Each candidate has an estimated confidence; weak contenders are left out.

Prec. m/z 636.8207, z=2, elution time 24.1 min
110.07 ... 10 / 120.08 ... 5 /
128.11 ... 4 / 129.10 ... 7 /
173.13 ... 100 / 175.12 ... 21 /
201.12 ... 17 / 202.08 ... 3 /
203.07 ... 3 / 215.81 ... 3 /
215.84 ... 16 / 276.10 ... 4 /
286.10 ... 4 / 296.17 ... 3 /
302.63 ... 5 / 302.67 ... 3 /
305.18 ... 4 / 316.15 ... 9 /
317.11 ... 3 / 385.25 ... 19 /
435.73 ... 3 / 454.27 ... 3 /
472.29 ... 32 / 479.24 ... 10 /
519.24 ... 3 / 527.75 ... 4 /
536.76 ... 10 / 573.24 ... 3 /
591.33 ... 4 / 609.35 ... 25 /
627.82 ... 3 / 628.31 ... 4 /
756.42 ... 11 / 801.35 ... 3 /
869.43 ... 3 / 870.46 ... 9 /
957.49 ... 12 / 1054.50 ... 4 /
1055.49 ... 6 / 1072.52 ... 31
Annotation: H immonium (110.07), F immonium (120.08), a2 (173.13), y1 (175.12), b2 (201.12), internal-SN (202.08), internal-DS (203.07), y5-H2O 2+ (296.17), y5 2+ (305.18), b3 (316.15), internal-DSN (317.11), y3 (385.25), y7 2+ (435.73), y4-H2O (454.27), y4 (472.29), y8 2+ (479.24), y9-H2O 2+ (527.75), y9 2+ (536.76), y5-H2O (591.33), y5 (609.35), precursor-H2O 2+ (627.82), precursor-NH3 2+ (628.31), y6 (756.42), b7 (801.35), y7 (870.46), y8 (957.49), y9-H2O (1054.50), y9-NH3 (1055.49), y9 (1072.52)
Best hit: SIDSNFHSPIR
Certainty: confident
Lower-ranked matches: nothing close
Molecular formula: C55H85N17O18 | Precursor mass error: +0.8 ppm | Explained intensity: 87% | Backbone bonds with an ion: 8 of 10 | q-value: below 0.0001 | Protein: Fatty acid amide hydrolase 1 (EmuJ_000743700, A0A068YC55) | Protein positions: 133-143 | Order not fixed by the main ion series: S1-I2, P9-I10

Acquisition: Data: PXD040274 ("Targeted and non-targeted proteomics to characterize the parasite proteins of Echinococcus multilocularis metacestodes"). Species: Echinococcus multilocularis. Conditions of this sample: material: metacestode vesicle tissue; method: nanoLC C18, Q Exactive, data-dependent label-free. The digestion used trypsin. Dissociation method: HCD.